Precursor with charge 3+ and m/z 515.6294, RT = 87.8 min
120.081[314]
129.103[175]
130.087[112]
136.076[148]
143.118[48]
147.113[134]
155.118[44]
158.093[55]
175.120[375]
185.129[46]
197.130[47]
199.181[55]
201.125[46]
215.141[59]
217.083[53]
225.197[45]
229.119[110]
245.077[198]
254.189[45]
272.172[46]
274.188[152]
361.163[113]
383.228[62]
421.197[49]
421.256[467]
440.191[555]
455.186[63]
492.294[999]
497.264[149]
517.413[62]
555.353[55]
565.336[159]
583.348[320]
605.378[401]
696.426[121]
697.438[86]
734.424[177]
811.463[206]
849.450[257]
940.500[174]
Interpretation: [Delta:H(2)C(2)]-KVESLLDELAFVR - 80% or other - 20%
Fragment assignments:
| m/z | ion |
|---|---|
| 175.120 | y1 |
| 274.188 | y2 |
| 421.256 | y3 |
| 492.294 | y4 |
| 605.378 | y5 |
| 734.424 | y6 |
| 849.450 | y7 |
| 155.118 | b1 |
| 254.189 | b2 |
| 383.228 | b3 |
| 583.348 | b5 |
| 696.426 | b6 |
| 811.463 | b7 |
| 940.500 | b8 |
| 158.093 | y1-NH3 |
| 565.336 | b5-H2O |
| 555.353 | a5 |
| 185.129 | internal LA |
| 201.125 | internal SL |
| 217.083 | internal ES |
| 229.119 | internal VE |
| 245.077 | internal DE |
| 120.081 | imm(F) |

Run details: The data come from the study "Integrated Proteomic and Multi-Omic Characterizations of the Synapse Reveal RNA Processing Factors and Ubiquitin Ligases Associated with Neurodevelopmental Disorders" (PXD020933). Species listed for the study: Homo sapiens and Mus musculus. Sample conditions: strain: hiPSC-derived induced neurons; material: induced neurons; time: 3 weeks; extract: postsynaptic density fraction. Digestion protease: trypsin. Mass spectrometer Q Exactive, fragmentation HCD.